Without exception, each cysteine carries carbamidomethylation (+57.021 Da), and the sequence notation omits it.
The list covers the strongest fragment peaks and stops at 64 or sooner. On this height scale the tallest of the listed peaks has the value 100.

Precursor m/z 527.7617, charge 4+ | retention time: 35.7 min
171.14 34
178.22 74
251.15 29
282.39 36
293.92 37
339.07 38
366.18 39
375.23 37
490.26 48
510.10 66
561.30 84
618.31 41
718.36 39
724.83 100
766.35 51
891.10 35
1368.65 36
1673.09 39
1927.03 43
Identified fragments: [(375.23, "y3"), (490.26, "y4"), (561.30, "y5"), (251.15, "b2"), (366.18, "b3"), (724.83, "b12(2+)")]
Proposed peptides:
#1 IHDLPEDERDEVVADLSR - 90%
Elemental formula: C88H142N26O34
Calculated monoisotopic mass: 2107.0182 Da
Share of listed intensity explained: 37%
Backbone bonds with an ion: 6 of 17
Source protein: histidine kinase (MSMEG_0246, A0QP22)
Measured neutral mass: 2107.018 Da

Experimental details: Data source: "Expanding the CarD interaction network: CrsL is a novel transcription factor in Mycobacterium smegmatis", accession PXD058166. The specimen is from Mycolicibacterium smegmatis. Sample conditions: material: cells; genotype: wild type (untagged); time: stationary phase (24 h); medium: Middlebrook 7H9 with 0.2% glycerol and 0.05% Tween 80; extract: anti-FLAG immunoprecipitation eluate. Digested with trypsin. Fragmentation: HCD; instrument: Orbitrap Fusion Lumos.